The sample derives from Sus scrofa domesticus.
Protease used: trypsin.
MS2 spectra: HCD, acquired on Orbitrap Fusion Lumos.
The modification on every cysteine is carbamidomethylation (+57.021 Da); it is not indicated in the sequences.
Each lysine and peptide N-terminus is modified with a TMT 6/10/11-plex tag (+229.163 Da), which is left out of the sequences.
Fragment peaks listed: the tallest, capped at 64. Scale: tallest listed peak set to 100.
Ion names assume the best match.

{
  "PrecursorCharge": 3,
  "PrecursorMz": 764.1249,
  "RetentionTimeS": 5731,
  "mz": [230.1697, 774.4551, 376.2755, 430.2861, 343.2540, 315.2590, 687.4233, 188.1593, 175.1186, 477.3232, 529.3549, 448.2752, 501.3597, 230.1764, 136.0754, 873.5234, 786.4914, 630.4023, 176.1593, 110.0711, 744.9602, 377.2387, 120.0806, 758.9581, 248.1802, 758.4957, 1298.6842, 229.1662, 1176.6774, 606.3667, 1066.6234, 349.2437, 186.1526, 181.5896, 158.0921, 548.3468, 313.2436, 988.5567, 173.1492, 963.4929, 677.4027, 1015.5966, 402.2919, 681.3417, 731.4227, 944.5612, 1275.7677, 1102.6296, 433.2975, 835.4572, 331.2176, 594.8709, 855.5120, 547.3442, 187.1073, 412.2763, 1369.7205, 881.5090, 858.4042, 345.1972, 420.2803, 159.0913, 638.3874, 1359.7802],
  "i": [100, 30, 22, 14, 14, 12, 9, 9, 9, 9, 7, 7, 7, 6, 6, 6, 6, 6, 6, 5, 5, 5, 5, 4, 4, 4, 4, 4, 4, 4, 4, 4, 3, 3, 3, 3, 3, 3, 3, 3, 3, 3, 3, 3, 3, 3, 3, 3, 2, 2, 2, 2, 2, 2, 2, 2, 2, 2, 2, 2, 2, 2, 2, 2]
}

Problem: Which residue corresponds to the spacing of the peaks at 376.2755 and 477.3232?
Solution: Delta = 101.0477; match: threonine (T) (residue mass 101.0477).

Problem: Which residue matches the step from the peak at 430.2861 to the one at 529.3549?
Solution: With a residue mass of 99.0684, valine (V) matches the gap of 99.0688.

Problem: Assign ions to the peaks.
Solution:
  187.11 internal-SV
  230.17 whole tag
  315.26 a1
  343.25 b1
  376.28 y1
  402.29 a2
  412.28 b2-H2O
  430.29 b2
  477.32 y2
  501.36 a3
  529.35 b3
  594.87 y7^2
  606.37 y3
  630.40 b4
  638.39 y8^2
  677.40 y4
  687.42 b5
  758.50 a6
  758.96 b12^2
  774.46 y5
  786.49 b6
  855.51 b7-H2O
  873.52 b7
  881.51 y14^2
  944.56 b8
  1015.60 b9
  1102.63 b10
  1275.77 y8

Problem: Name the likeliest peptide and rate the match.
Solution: LSVTGVSAASGKPAETK (0.99)

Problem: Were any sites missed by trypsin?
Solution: The peptide contains none.

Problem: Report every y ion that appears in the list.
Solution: y1, y2, y3, y4, y5, y7, y8 and y14.